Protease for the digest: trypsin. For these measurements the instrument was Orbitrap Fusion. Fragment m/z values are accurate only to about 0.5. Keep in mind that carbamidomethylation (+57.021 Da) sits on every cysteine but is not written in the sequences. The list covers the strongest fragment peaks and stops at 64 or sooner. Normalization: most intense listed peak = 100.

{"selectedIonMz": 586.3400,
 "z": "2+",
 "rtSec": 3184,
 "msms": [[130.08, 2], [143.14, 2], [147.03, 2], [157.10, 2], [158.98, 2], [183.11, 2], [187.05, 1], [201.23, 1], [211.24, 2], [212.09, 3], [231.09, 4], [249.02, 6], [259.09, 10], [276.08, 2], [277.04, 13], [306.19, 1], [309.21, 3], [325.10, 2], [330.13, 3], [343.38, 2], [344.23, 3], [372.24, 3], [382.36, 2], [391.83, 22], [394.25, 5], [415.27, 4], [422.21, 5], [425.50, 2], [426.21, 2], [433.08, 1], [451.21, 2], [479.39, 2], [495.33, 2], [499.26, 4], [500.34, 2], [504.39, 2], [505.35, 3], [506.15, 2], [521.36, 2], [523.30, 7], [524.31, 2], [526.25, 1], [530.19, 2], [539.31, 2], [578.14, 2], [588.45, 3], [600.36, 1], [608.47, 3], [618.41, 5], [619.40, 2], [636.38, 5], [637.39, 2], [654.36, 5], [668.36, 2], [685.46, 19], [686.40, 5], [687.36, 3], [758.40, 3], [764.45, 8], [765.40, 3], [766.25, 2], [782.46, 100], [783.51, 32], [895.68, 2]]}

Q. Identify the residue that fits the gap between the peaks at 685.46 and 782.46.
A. Observed difference: 97.00. Matching residue: proline (P). Residue mass: 97.05.

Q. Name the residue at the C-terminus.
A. Lysine (K).

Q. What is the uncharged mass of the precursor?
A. Taking the proton mass 1.00728 off the m/z and then multiplying by 2 gives 1170.665 Da.

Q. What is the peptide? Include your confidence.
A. YLLPVPPGTSK
Estimated probability: 85%
Alternatives: nothing close

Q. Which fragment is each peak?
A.
147.03  y1
685.46  y7
782.46  y8
391.83  y8^2
895.68  y9
277.04  b2
764.45  y8-H2O
259.09  b2-H2O
372.24  b3-H2O
249.02  a2
686.40  y7 isotope
783.51  y8 isotope